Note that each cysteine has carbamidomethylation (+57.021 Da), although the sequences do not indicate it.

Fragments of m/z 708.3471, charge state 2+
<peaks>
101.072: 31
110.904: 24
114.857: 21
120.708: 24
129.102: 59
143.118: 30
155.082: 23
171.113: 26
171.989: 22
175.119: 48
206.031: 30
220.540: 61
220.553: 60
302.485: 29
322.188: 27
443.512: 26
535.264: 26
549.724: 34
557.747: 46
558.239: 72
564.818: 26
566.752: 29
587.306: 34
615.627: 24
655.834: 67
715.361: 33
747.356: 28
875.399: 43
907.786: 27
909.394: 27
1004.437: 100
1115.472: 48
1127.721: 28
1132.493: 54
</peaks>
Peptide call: LGIQECQHQFR
Estimated confidence: weak, 50%
Alternatives: IGIQECQHQFR (weak, 50%)
Marked peaks for the leading candidate: {"175.119": "y1", "322.188": "y2", "587.306": "y4", "715.361": "y5", "875.399": "y6", "1004.437": "y7", "1132.493": "y8", "566.752": "y8++", "171.113": "b2", "1115.472": "y8-NH3", "557.747": "y8-H2O++", "558.239": "y8-NH3++", "143.118": "a2", "101.072": "Imm-Q"}

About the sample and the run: Taxon: Homo sapiens. Epidermis and dermis were separated with EDTA and homogenised in 8 M urea, digested with trypsin SMART beads, reduced, alkylated, extracted with ethyl acetate and desalted on R3 resin; CSH C18 nanoLC, Q Exactive HF, data-dependent acquisition. Protease used: trypsin.